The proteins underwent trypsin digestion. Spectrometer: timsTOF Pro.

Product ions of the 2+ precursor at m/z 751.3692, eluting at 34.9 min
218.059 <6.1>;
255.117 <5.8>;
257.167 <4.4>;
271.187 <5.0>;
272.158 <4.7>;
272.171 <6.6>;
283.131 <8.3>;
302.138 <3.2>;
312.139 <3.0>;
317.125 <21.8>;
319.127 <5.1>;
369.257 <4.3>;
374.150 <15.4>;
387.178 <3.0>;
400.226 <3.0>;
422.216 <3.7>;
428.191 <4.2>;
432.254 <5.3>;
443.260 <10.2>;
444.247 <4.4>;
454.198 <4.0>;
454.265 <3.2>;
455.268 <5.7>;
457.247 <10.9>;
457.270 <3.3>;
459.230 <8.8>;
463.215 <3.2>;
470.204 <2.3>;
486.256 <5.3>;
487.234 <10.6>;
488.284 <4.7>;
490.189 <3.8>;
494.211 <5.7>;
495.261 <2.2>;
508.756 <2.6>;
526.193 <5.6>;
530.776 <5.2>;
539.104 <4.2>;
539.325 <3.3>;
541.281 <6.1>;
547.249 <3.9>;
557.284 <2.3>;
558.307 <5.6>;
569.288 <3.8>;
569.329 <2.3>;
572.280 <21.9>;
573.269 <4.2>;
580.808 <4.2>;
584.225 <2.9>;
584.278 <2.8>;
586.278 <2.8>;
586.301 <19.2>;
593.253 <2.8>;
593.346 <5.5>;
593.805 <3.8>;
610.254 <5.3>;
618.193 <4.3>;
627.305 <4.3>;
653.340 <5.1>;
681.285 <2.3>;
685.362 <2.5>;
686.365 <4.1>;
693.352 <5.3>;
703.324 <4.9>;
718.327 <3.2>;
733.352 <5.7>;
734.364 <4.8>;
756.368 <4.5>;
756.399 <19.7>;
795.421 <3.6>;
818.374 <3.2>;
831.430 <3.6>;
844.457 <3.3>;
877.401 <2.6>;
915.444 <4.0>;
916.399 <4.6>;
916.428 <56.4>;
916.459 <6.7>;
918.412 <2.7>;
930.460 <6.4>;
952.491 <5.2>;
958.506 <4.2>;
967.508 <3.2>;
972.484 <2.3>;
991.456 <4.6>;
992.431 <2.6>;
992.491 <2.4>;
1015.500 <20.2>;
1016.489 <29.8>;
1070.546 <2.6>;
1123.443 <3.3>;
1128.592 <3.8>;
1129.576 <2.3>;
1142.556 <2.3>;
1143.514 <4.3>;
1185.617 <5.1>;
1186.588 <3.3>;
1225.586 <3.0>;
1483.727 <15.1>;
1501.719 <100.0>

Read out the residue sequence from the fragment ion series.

Precursor neutral mass is 1500.724 Da (m/z 751.3692, charge state 2+).

y ladder, starting at 19.018 for water plus a proton, read from the C-terminus:
y2 272.171: +253.153 = a gap that fits P + R (order open)
y3 400.226: +128.055 = Q
y4 457.247: +57.021 = G
y5 572.280: +115.033 = D
y6 685.362: +113.082 = L/I
y7 756.399: +71.037 = A
y8 916.428: +160.029 = C(+57.02)
y9 1015.500: +99.072 = V
y10 1128.592: +113.092 = L/I
y11 1185.617: +57.025 = G
Gap between the last y ion and the whole peptide (MH+): 316.11 = a gap that fits C(+57.02) + R (order open)

b ions read from the N-terminal end; the starting point is a proton (1.007):
b2 218.059: +217.052 = a gap that fits C(+57.02) + G (order open)
b3 317.125: +99.066 = V
b4 374.150: +57.025 = G
b5 487.234: +113.084 = L/I
b6 586.301: +99.067 = V
b ion 930.460: +344.159 = residues left unassigned

The steps fix [217.052]VGLVC[+57.0215]ALDGQ[253.153], where a mass stands for residues that they leave open. L stands for leucine or isoleucine, which have the same mass.

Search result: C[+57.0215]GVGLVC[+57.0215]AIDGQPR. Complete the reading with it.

The gap of 217.052 is C[+57.0215]G, calculated 217.052.
The gap of 253.153 is PR, calculated 253.154.
Whole peptide: calculated 1500.718 Da, measured 1500.724.

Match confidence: high
Assigned peaks:
- b2, 218.059
- y2, 272.171
- b3, 317.125
- b4, 374.150
- y3, 400.226
- y4, 457.247
- b5, 487.234
- a6, 558.307
- y5, 572.280
- b6, 586.301
- y6, 685.362
- y7, 756.399
- y8, 916.428
- b9, 930.460
- y9, 1015.500
- y10, 1128.592
- y11, 1185.617
- prec, 1501.719